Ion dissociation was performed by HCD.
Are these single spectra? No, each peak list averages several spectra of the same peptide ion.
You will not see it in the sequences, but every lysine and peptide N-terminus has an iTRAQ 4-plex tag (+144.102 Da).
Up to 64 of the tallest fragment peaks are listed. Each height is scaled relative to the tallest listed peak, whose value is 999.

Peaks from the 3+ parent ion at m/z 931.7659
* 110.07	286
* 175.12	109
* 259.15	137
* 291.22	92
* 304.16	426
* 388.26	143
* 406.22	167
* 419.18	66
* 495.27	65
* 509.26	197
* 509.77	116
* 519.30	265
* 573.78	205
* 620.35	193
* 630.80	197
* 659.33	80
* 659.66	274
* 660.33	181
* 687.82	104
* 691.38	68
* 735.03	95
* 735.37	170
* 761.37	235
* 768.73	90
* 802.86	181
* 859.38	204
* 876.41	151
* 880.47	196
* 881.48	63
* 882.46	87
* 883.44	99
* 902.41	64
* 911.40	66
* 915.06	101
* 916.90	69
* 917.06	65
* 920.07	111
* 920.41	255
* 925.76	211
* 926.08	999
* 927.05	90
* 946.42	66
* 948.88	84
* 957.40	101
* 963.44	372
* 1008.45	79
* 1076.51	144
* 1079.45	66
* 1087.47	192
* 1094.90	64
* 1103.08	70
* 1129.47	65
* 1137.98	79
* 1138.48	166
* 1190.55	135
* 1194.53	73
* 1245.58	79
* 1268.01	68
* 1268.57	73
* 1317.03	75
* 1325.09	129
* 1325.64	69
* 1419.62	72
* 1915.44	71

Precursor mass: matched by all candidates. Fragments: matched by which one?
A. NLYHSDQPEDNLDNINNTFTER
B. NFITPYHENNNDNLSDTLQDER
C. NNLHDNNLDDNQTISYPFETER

B, NFITPYHENNNDNLSDTLQDER.

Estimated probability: 99%
Ions assigned: imm(H) 110.07; y(1) 175.12; b(1) 259.15; y(2) 304.16; b(2) 406.22; y(3) 419.18; b(7)^2 509.26; b(7)^2 iso1 509.77; b(3) 519.30; b(8)^2 573.78; b(4) 620.35; b(9)^2 630.80; y(5) 660.33; b(10)^2 687.82; y(6) 761.37; b(13)^2 859.38; y(7) 876.41; b(6) 880.47; b(6) iso1 881.48; prec-H2O^3 925.76; prec-NH3^3 926.08; y(8)-NH3 946.42; y(16)-NH3^2 948.88; y(16)^2 957.40; y(8) 963.44; b(16)-NH3^2 1008.45; y(9) 1076.51; y(18)^2 1087.47; y(19)-NH3^2 1129.47; y(19)^2 1137.98; y(19)^2 iso1 1138.48; y(10) 1190.55; y(20)^2 1194.53; b(20)^2 1245.58; y(12) 1419.62